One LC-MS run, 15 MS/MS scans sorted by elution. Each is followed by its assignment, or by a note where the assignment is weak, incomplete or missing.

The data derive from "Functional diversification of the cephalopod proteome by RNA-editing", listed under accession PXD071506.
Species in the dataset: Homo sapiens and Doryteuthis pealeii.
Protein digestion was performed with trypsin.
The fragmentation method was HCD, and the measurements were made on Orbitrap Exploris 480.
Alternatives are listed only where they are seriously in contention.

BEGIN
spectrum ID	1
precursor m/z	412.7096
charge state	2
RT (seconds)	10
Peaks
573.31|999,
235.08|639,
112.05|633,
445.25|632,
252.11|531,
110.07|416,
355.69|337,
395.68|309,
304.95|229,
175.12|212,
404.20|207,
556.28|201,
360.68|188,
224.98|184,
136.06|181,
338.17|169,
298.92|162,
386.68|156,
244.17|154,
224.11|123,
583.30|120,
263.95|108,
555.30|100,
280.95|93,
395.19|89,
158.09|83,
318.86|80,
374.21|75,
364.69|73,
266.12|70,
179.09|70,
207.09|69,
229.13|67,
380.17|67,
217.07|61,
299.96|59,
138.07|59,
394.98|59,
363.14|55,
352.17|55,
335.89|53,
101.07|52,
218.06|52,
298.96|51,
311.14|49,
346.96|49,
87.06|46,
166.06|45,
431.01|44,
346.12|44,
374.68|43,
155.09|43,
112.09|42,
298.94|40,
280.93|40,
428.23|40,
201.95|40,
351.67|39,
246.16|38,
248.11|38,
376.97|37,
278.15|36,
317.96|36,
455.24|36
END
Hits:
1. NHQAQAR [0.99]
Formula: C32H53N15O11 | Source protein: 70 kDa neurofilament protein (Q01241)
Annotation:
| m/z | ion |
|---|---|
| 87.06 | a1 |
| 101.07 | imm. Q |
| 110.07 | imm. H |
| 112.09 | imm. R-17 |
| 158.09 | y1-17 |
| 175.12 | y1 |
| 224.11 | a2 |
| 229.13 | y2-17 |
| 235.08 | b2-17 |
| 246.16 | y2 |
| 252.11 | b2 |
| 266.12 | internal-HQ |
| 355.69 | y6^2 |
| 363.14 | b3-17 |
| 374.21 | y3 |
| 380.17 | b3 |
| 404.20 | p-17^2 |
| 428.23 | y4-17 |
| 445.25 | y4 |
| 556.28 | y5-17 |
| 573.31 | y5 |

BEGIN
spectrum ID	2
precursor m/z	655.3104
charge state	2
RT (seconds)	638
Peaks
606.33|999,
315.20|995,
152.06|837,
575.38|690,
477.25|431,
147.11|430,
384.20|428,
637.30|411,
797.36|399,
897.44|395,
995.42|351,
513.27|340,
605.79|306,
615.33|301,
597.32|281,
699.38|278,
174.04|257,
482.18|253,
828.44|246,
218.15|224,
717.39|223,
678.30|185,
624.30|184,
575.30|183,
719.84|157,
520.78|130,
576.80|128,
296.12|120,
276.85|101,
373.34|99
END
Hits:
1. SARS[Phospho]PVTSEPAK [0.80]
2. S[Phospho]ARSPVTSEPAK [0.10]
Localization is not certain.
Source protein: Neurofilament protein (NF220, Q25388)
Annotation for the leading candidate:
| m/z | ion |
|---|---|
| 147.11 | y1 |
| 218.15 | y2 |
| 315.20 | y3 |
| 384.20 | b4-98 |
| 482.18 | b4 |
| 513.27 | y5-18 |
| 606.33 | p-98^2 |
| 678.30 | b6 |
| 828.44 | y8 |
| 897.44 | b9-98 |
| 995.42 | b9 |

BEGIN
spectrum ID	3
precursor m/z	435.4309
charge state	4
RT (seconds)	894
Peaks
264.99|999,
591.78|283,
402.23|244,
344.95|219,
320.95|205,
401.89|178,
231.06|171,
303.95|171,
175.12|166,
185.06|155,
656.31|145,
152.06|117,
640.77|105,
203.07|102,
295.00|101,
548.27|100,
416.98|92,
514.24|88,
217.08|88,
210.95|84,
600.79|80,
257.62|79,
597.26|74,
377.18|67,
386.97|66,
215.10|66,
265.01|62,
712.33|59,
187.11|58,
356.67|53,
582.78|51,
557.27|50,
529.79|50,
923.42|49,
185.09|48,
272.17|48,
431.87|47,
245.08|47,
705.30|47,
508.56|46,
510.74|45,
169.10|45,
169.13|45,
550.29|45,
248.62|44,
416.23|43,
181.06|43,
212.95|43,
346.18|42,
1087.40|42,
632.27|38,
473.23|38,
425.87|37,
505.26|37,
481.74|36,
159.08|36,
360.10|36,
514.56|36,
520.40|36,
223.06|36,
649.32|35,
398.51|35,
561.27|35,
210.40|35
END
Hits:
1. VDDESSARS[Phospho]PTHSDR [0.75]
2. VDDESS[Phospho]ARSPTHSDR [0.20]
Localization is not certain.
Source protein: Neurofilament protein (NF220, Q25388)
Annotation for the leading candidate:
| m/z | ion |
|---|---|
| 175.12 | y1 |
| 187.11 | a2 |
| 215.10 | b2 |
| 248.62 | y4-18^2 |
| 257.62 | y4^2 |
| 356.67 | y6^2 |
| 360.10 | internal-DDE |
| 377.18 | y3 |
| 398.51 | y10^3 |
| 514.24 | y4 |
| 548.27 | y10-98^2 |
| 591.78 | y11-98^2 |
| 597.26 | y10^2 |
| 640.77 | y11^2 |
| 656.31 | y12-98^2 |
| 712.33 | y6 |

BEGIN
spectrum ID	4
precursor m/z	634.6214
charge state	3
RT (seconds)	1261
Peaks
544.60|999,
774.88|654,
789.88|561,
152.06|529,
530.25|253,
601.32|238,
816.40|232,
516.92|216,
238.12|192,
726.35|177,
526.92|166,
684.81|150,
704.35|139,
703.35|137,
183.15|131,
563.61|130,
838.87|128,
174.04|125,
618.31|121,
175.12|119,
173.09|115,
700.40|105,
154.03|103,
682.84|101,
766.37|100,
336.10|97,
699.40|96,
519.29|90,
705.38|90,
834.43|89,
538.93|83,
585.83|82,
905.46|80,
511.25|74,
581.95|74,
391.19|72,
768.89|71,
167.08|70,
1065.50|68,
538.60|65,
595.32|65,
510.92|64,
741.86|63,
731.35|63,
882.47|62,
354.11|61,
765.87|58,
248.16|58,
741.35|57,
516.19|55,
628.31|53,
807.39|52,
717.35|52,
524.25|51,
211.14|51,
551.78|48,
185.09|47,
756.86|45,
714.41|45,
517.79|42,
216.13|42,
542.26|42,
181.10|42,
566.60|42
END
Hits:
1. ATT[Phospho]PSESDKAESVKSER [0.98]
Formula: C73H125N22O35P | Source protein: Neurofilament protein (NF220, Q25388)
Annotation:
| m/z | ion |
|---|---|
| 173.09 | b2 |
| 175.12 | y1 |
| 336.10 | b3-18 |
| 354.11 | b3 |
| 391.19 | y3 |
| 516.19 | internal-PSESD |
| 516.92 | y14^3 |
| 519.29 | y4 |
| 618.31 | y11^2 |
| 682.84 | y12^2 |
| 705.38 | y6 |
| 717.35 | y13-18^2 |
| 726.35 | y13^2 |
| 765.87 | y14-18^2 |
| 766.37 | y14-17^2 |
| 774.88 | y14^2 |
| 816.40 | y15-98^2 |
| 834.43 | y7 |
| 905.46 | y8 |

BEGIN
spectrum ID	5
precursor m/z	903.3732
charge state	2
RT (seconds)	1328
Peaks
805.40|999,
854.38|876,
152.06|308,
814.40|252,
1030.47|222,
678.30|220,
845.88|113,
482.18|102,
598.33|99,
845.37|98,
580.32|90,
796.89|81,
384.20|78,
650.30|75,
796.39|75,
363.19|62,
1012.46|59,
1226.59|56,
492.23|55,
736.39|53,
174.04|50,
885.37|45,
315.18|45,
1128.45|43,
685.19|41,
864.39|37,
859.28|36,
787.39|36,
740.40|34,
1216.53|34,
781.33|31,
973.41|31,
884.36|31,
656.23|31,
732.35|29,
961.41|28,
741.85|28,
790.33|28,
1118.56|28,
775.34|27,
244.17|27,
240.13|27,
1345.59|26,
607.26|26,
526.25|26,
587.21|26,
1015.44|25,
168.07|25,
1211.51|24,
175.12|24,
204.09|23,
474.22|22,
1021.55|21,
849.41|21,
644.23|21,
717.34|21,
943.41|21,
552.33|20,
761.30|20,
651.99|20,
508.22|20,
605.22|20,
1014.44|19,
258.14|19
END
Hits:
1. SARS[Phospho]PVPS[Phospho]EKDESEK [0.98]
Formula: C67H114N20O34P2 | Source protein: Neurofilament protein (NF220, Q25388)
Annotation:
| m/z | ion |
|---|---|
| 258.14 | y2-18 |
| 315.18 | b3 |
| 363.19 | y3 |
| 384.20 | b4-98 |
| 474.22 | y4-18 |
| 482.18 | b4 |
| 492.23 | y4 |
| 580.32 | b6-98 |
| 607.26 | y5 |
| 650.30 | a6 |
| 678.30 | b6 |
| 717.34 | y6-18 |
| 781.33 | b14-98^2 |
| 854.38 | p-98^2 |
| 864.39 | y7 |
| 973.41 | b9-98 |
| 1030.47 | y9-98 |
| 1128.45 | y9 |
| 1216.53 | b11-98 |
| 1226.59 | y11-98 |
| 1345.59 | b12-98 |

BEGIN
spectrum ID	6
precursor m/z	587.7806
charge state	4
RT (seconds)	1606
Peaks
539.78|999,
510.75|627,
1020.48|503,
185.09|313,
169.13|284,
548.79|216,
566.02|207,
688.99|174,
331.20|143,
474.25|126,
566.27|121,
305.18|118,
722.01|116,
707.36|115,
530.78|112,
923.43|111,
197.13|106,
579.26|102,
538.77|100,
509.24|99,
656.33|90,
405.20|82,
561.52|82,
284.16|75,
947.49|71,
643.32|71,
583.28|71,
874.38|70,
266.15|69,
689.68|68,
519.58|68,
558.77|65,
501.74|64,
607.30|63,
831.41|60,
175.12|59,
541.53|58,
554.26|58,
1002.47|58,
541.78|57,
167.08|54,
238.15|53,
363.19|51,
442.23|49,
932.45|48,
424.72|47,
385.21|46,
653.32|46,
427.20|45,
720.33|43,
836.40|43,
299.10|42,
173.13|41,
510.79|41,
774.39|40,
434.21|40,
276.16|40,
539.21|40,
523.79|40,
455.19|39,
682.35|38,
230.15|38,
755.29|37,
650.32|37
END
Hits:
1. SPVTSEHVKS[Phospho]PVPSEKSESEK [0.80]
2. SPVTS[Phospho]EHVKSPVPSEKSESEK [0.15]
Localization is not certain.
Source protein: Neurofilament protein (NF220, Q25388)
Annotation for the leading candidate:
| m/z | ion |
|---|---|
| 167.08 | b2-18 |
| 169.13 | internal-PV-28 |
| 185.09 | b2 |
| 197.13 | internal-PV |
| 266.15 | b3-18 |
| 276.16 | y2 |
| 284.16 | b3 |
| 363.19 | y3 |
| 385.21 | b4 |
| 442.23 | internal-PSEK |
| 455.19 | internal-TSEH |
| 474.25 | b9-18^2 |
| 501.74 | y9-18^2 |
| 510.75 | y9^2 |
| 566.02 | y20^4 |
| 566.27 | y20^4 iso1 |
| 579.26 | y5 |
| 583.28 | y15^3 |
| 643.32 | y12-98^2 |
| 688.99 | y18^3 |
| 707.36 | y6 |
| 720.33 | b7-18 |
| 722.01 | y19^3 |
| 836.40 | y7 |
| 923.43 | y8 |
| 947.49 | b9-18 |
| 1002.47 | y9-18 |
| 1020.48 | y9 |

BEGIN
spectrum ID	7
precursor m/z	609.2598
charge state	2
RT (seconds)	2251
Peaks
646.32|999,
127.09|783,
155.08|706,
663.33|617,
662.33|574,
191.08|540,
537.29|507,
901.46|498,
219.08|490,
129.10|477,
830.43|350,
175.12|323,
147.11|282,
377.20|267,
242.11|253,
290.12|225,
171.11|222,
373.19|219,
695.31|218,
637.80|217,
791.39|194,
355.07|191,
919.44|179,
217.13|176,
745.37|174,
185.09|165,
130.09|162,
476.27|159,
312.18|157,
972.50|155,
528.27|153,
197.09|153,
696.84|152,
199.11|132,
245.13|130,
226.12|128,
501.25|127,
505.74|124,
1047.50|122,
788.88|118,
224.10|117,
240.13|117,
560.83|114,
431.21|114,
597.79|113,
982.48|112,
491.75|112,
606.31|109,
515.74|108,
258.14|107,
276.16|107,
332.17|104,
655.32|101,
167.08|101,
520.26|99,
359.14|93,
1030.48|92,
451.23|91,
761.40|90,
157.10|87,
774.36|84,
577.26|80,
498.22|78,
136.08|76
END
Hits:
1. M[Oxidation]AAS[Phospho]VGEVTEK [0.99]
Formula: C46H81N12O22PS | Source protein: Complexin (cpx, Q95PA1)
Annotation:
| m/z | ion |
|---|---|
| 129.10 | y1-18 |
| 130.09 | y1-17 |
| 147.11 | y1 |
| 155.08 | b2-64 |
| 191.08 | a2 |
| 219.08 | b2 |
| 226.12 | b3-64 |
| 258.14 | y2-18 |
| 276.16 | y2 |
| 290.12 | b3 |
| 359.14 | b4-98 |
| 377.20 | y3 |
| 451.23 | y9-98^2 |
| 476.27 | y4 |
| 577.26 | p-64^2 |
| 662.33 | y6 |
| 761.40 | y7 |
| 830.43 | y8-98 |
| 901.46 | y9-98 |
| 972.50 | y10-98 |

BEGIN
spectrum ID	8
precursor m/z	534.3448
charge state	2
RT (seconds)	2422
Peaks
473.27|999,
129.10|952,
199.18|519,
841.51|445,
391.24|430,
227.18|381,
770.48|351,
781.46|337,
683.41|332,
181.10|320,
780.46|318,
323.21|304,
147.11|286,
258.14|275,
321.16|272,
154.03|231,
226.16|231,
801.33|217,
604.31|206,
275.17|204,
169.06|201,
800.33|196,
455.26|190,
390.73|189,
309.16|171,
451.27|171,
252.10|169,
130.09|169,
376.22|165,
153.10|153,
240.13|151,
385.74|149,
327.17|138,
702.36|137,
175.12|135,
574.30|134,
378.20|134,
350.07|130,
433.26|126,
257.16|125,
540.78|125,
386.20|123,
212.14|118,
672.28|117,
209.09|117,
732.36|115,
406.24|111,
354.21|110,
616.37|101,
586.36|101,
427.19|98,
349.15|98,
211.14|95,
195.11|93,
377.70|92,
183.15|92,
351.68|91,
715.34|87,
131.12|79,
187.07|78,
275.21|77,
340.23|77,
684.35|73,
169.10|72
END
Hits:
1. IIAPALVDKK [0.90]
Formula: C50H90N12O13 | Source protein: Enolase (O02654)
Annotation:
| m/z | ion |
|---|---|
| 129.10 | y1-18 |
| 130.09 | y1-17 |
| 147.11 | y1 |
| 199.18 | a2 |
| 227.18 | b2 |
| 275.21 | y2 |
| 385.74 | y7^2 |
| 770.48 | y7 |
| 841.51 | y8 |

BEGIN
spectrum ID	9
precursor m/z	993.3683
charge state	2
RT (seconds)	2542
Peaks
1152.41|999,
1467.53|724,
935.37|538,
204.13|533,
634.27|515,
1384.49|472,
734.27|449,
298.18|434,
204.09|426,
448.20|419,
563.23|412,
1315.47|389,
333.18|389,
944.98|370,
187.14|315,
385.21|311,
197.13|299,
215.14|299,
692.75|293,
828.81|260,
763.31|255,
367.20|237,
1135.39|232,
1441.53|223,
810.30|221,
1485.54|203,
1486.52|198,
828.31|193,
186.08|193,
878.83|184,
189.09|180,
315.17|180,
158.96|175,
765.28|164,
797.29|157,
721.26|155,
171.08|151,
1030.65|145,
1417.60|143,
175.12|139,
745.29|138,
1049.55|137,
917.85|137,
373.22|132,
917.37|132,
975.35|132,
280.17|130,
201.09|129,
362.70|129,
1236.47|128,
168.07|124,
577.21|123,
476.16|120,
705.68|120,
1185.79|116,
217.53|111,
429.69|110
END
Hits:
1. LTTSTS[Phospho]YC[Carbamidomethyl]GGDEADDEGK [0.90]
Formula: C75H117N20O39PS | Source protein: Neurofilament protein (NF220, Q25388)
Annotation:
| m/z | ion |
|---|---|
| 171.08 | internal-TS-18 |
| 187.14 | a2 |
| 189.09 | internal-TS |
| 197.13 | b2-18 |
| 201.09 | internal-EA |
| 204.13 | y2 |
| 215.14 | b2 |
| 298.18 | b3-18 |
| 315.17 | y3-18 |
| 333.18 | y3 |
| 385.21 | b4-18 |
| 448.20 | y4 |
| 563.23 | y5 |
| 634.27 | y6 |
| 692.75 | y13-98^2 |
| 745.29 | y7-18 |
| 763.31 | y7 |
| 935.37 | y9 |
| 975.35 | y10-17 |
| 1135.39 | y11-17 |
| 1152.41 | y11 |
| 1315.47 | y12 |
| 1384.49 | y13-98 |
| 1485.54 | y14-98 |

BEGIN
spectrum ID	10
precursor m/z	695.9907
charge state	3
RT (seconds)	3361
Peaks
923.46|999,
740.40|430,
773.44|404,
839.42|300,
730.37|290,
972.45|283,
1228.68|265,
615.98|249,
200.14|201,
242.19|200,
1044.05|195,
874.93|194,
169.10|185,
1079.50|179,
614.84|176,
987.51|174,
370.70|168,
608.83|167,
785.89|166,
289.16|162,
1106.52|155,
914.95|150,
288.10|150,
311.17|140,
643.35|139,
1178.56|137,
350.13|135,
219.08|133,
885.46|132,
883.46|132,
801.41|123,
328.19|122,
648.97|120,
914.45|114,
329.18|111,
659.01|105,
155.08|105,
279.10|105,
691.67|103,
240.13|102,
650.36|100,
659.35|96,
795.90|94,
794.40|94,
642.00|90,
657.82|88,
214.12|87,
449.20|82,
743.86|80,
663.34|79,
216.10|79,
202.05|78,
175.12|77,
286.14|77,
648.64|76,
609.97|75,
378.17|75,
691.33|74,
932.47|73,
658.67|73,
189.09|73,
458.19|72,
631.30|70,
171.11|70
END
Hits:
1. AM[Oxidation]S[Phospho]LQC[Carbamidomethyl]APTEKPLSDTIK [0.90]
Formula: C84H145N22O33PS2 | Source protein: Neurofilament protein (NF220, Q25388)
Annotation:
| m/z | ion |
|---|---|
| 155.08 | b2-64 |
| 219.08 | b2 |
| 242.19 | y2-18 |
| 288.10 | b3-98 |
| 614.84 | y11^2 |
| 650.36 | y12^2 |
| 663.34 | p-98^3 |
| 730.37 | y13^2 |
| 773.44 | y7 |
| 785.89 | y14-17^2 |
| 794.40 | y14^2 |
| 885.46 | y16-98^2 |
| 1228.68 | y11 |

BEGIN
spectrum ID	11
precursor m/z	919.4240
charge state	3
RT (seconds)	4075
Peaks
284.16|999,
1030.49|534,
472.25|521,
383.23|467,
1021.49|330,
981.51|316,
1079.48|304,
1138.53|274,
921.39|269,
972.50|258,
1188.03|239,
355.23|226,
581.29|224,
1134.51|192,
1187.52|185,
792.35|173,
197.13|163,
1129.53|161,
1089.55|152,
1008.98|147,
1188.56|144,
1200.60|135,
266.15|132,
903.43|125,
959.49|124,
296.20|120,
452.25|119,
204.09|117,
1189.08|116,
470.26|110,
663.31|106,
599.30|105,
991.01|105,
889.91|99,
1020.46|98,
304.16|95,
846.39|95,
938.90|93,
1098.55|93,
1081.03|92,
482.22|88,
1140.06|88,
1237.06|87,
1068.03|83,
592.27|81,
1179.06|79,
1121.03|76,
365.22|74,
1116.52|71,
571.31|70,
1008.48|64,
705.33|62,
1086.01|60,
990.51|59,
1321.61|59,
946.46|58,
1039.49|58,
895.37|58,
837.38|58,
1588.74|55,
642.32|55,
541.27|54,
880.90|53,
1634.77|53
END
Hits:
1. SPVVSEPAISPVSSVRS[Phospho]GAETS[Phospho]PAER [0.45]
2. SPVVSEPAISPVSS[Phospho]VRSGAETS[Phospho]PAER [0.20]
3. SPVVSEPAISPVS[Phospho]SVRSGAETS[Phospho]PAER [0.20]
Localization is not certain.
Source protein: Neurofilament protein (NF220, Q25388)
Annotation for the leading candidate:
| m/z | ion |
|---|---|
| 197.13 | internal-PV |
| 266.15 | b3-18 |
| 284.16 | b3 |
| 296.20 | internal-PVV |
| 304.16 | y2 |
| 355.23 | a4 |
| 365.22 | b4-18 |
| 383.23 | b4 |
| 452.25 | b5-18 |
| 470.26 | b5 |
| 472.25 | y4 |
| 541.27 | y5-98 |
| 571.31 | a6 |
| 581.29 | b6-18 |
| 599.30 | b6 |
| 642.32 | y6-98 |
| 846.39 | y16-98^2 |
| 889.91 | y17-98^2 |
| 895.37 | y16^2 |
| 938.90 | y17^2 |
| 946.46 | y18-98^2 |
| 1008.98 | b20^2 |
| 1030.49 | y20-98^2 |
| 1079.48 | y20^2 |
| 1138.53 | y22-98^2 |
| 1187.52 | y22^2 |
| 1237.06 | y23^2 |

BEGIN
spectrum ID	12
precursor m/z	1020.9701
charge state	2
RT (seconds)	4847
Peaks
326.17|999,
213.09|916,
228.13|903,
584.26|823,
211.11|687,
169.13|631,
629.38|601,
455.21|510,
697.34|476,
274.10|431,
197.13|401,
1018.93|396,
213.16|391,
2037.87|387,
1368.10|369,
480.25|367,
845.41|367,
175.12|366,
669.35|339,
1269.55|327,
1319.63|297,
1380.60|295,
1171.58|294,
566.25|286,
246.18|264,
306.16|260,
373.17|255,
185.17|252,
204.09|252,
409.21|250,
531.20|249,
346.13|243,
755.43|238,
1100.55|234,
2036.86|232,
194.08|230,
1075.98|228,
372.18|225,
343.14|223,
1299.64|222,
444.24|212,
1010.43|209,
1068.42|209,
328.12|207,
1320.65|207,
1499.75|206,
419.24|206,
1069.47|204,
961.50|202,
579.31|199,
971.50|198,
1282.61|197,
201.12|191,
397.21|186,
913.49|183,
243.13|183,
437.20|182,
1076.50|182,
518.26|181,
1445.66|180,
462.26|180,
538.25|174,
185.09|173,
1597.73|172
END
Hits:
1. SGEVASLQAESEGS[Phospho]PLLMR [0.95]
Formula: C81H138N23O34PS | Source protein: Anion exchange protein (A4K8Z5)
Annotation:
| m/z | ion |
|---|---|
| 175.12 | y1 |
| 274.10 | b3 |
| 306.16 | y2 |
| 328.12 | internal-ESE-18 |
| 346.13 | internal-ESE |
| 373.17 | b4 |
| 419.24 | y3 |
| 629.38 | y5 |
| 755.43 | y7-98 |
| 971.50 | y9-98 |
| 1069.47 | y9 |
| 1100.55 | y10-98 |
| 1171.58 | y11-98 |
| 1269.55 | y11 |
| 1299.64 | y12-98 |
| 1380.60 | y12-17 |
| 1499.75 | y14-98 |
| 1597.73 | y14 |

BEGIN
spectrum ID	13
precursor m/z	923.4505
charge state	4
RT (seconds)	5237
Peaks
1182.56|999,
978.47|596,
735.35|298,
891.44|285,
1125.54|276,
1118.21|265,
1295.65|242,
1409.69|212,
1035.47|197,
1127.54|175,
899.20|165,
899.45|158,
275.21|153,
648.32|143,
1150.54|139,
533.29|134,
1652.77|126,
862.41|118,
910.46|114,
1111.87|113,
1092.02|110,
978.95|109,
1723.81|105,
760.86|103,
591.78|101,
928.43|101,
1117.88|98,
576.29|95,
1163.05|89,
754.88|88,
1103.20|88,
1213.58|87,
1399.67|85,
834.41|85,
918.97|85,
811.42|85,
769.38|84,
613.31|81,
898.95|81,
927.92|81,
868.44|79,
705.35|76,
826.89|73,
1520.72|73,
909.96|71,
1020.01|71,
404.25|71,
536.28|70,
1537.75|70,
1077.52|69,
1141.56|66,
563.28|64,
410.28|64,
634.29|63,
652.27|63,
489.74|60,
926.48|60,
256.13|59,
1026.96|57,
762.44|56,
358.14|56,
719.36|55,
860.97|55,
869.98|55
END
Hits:
1. KLPAS[Phospho]TSKPAGFTAALNTMADQNLGFSGVSDEEKK [0.55]
2. KLPASTS[Phospho]KPAGFTAALNTMADQNLGFSGVSDEEKK [0.25]
3. KLPAST[Phospho]SKPAGFTAALNTMADQNLGFSGVSDEEKK [0.15]
Localization is not certain.
Source protein: Clathrin assembly protein AP180 (AP180, Q9U6M6)
Annotation for the leading candidate:
| m/z | ion |
|---|---|
| 275.21 | y2 |
| 358.14 | internal-DQN |
| 404.25 | y3 |
| 410.28 | b4 |
| 489.74 | y9^2 |
| 533.29 | y4 |
| 563.28 | y10^2 |
| 591.78 | y11^2 |
| 648.32 | y5 |
| 652.27 | internal-PAS[Phospho]TSK |
| 705.35 | y13^2 |
| 719.36 | b14^2 |
| 735.35 | y6 |
| 754.88 | b15^2 |
| 760.86 | y14-17^2 |
| 762.44 | b16-98^2 |
| 769.38 | y14^2 |
| 811.42 | b16^2 |
| 826.89 | y15^2 |
| 834.41 | y7 |
| 862.41 | y16^2 |
| 868.44 | b17^2 |
| 869.98 | b18-98^2 |
| 891.44 | y8 |
| 898.95 | p-98^4 |
| 899.20 | p-98^4 iso1 |
| 899.45 | p-98^4 iso2 |
| 909.96 | b18-18^2 |
| 910.46 | b18-18^2 iso1 |
| 918.97 | b18^2 |
| 927.92 | y17^2 |
| 928.43 | y17^2 iso1 |
| 978.47 | y9 |
| 1020.01 | b20^2 |
| 1026.96 | y19-17^2 |
| 1035.47 | y19^2 |
| 1077.52 | b21^2 |
| 1092.02 | y20^2 |
| 1125.54 | y10 |
| 1127.54 | y21^2 |
| 1150.54 | y33^3 |
| 1163.05 | y22^2 |
| 1182.56 | y11 |
| 1213.58 | y23^2 |
| 1295.65 | y12 |
| 1399.67 | y27^2 |
| 1409.69 | y13 |
| 1520.72 | y14-17 |
| 1537.75 | y14 |
| 1652.77 | y15 |
| 1723.81 | y16 |

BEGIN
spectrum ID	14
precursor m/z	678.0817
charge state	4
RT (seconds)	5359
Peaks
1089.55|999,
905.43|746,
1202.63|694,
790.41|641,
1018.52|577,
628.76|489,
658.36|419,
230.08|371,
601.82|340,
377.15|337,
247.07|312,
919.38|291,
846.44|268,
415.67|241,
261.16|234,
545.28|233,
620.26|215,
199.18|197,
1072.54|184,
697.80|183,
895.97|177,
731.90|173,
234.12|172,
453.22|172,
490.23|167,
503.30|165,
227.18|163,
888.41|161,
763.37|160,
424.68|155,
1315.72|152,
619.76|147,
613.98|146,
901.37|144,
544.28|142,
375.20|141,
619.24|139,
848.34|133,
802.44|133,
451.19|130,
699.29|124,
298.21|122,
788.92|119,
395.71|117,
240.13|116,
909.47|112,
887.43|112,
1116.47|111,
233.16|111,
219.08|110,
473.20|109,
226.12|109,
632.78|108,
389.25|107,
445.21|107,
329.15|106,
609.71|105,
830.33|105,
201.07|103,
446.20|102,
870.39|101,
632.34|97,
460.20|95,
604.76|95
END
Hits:
1. MDEKDQTAVDNFLLALDGTENKNK [0.99]
Formula: C114H185N31O43S | Source protein: Enolase (O02654)
Annotation:
| m/z | ion |
|---|---|
| 199.18 | internal-LL-28 |
| 219.08 | a2 |
| 227.18 | internal-LL |
| 230.08 | internal-DN |
| 247.07 | b2 |
| 261.16 | y2 |
| 298.21 | internal-LLA |
| 329.15 | internal-VDN |
| 375.20 | internal-NFL |
| 377.15 | internal-DNF |
| 389.25 | y3 |
| 395.71 | y7^2 |
| 415.67 | b7-18^2 |
| 424.68 | b7^2 |
| 451.19 | b8-18^2 |
| 453.22 | y8^2 |
| 460.20 | b8^2 |
| 490.23 | internal-DNFL |
| 503.30 | y4 |
| 545.28 | y10^2 |
| 601.82 | y11^2 |
| 619.24 | b5 |
| 632.34 | y5 |
| 658.36 | y12^2 |
| 697.80 | b12^2 |
| 731.90 | y13^2 |
| 788.92 | y14^2 |
| 790.41 | y7 |
| 830.33 | b7-18 |
| 846.44 | y15^2 |
| 848.34 | b7 |
| 887.43 | y8-18 |
| 888.41 | y8-17 |
| 895.97 | y16^2 |
| 901.37 | b8-18 |
| 905.43 | y8 |
| 919.38 | b8 |
| 1018.52 | y9 |
| 1072.54 | y10-17 |
| 1089.55 | y10 |
| 1202.63 | y11 |
| 1315.72 | y12 |

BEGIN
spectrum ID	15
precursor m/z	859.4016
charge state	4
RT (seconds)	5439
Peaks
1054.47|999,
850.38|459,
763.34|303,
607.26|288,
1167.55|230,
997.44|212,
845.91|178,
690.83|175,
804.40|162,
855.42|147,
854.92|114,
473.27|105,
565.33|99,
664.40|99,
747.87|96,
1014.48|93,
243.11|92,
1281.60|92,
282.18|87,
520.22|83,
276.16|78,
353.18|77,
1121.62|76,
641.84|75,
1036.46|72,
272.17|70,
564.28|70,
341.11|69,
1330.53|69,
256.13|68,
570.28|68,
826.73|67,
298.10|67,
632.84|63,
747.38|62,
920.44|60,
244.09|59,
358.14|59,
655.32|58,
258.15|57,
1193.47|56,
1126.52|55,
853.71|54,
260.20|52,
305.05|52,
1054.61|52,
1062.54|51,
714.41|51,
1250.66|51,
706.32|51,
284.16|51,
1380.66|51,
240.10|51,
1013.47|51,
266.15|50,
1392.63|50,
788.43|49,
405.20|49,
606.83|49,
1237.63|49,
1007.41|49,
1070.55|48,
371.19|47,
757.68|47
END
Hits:
1. LPASTS[Phospho]KPAGFTAALNTMADQNLGFSGVSDEEK [0.35]
2. LPAS[Phospho]TSKPAGFTAALNTMADQNLGFSGVSDEEK [0.30]
3. LPAST[Phospho]SKPAGFTAALNTMADQNLGFSGVSDEEK [0.15]
4. LPASTSKPAGFT[Phospho]AALNTMADQNLGFSGVSDEEK [0.15]
Localization is not certain.
Source protein: Clathrin assembly protein AP180 (AP180, Q9U6M6)
Annotation for the leading candidate:
| m/z | ion |
|---|---|
| 243.11 | internal-QN |
| 244.09 | internal-DQ |
| 256.13 | internal-PAS |
| 258.15 | y2-18 |
| 276.16 | y2 |
| 282.18 | b3 |
| 358.14 | internal-DQN |
| 405.20 | y3 |
| 520.22 | y4 |
| 607.26 | y5 |
| 641.84 | b14-98^2 |
| 655.32 | b13^2 |
| 690.83 | b14^2 |
| 706.32 | y6 |
| 747.38 | b15^2 |
| 763.34 | y7 |
| 804.40 | b16^2 |
| 845.91 | b17-18^2 |
| 850.38 | y8 |
| 854.92 | b17^2 |
| 855.42 | b17^2 iso1 |
| 920.44 | b18^2 |
| 997.44 | y9 |
| 1013.47 | b20^2 |
| 1036.46 | y10-18 |
| 1054.47 | y10 |
| 1167.55 | y11 |
| 1281.60 | y12 |
| 1380.66 | b14 |
| 1392.63 | y13-17 |